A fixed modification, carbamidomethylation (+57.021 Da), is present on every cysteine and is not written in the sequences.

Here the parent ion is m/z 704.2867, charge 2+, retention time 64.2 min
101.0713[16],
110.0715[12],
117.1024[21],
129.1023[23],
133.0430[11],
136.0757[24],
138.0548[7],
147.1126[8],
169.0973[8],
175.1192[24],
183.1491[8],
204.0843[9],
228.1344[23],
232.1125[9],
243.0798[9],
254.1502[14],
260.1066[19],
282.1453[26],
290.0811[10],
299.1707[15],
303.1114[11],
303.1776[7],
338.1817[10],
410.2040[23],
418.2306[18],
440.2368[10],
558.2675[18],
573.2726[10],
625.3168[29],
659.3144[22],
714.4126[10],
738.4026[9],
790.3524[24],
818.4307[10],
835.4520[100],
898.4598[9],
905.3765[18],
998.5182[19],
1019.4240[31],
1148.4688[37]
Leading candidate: VCENDMTGYYR
Confidence: near certain, 99%
Theoretical neutral mass: 1406.5595 Da
Explained intensity: 34%
Bonds covered: 8 of 10
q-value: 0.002
Termini: one end was not made by the enzyme
Order not fixed by the main ion series: V1-C2, G8-Y9
Annotation: immonium C(cam) 133.0430, immonium Y 136.0757, y1 175.1192, a2 232.1125, b2 260.1066, y2 338.1817, y4 558.2675, y5 659.3144, y6 790.3524, y7 905.3765, y8 1019.4240, y9 1148.4688

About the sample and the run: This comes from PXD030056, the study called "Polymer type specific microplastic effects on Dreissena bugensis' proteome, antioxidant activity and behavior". Taxonomy: Dreissena rostriformis bugensis. Digestive gland lysed in urea/thiourea/CHAPS buffer, sonicated, reduced, alkylated and trypsin-digested in solution; nano-LC on PepMap C18 (50 cm) with 170 min gradient; Q Exactive HF-X data-dependent acquisition, top 15. Protein cleavage by trypsin. The spectra were recorded on Q Exactive HF-X.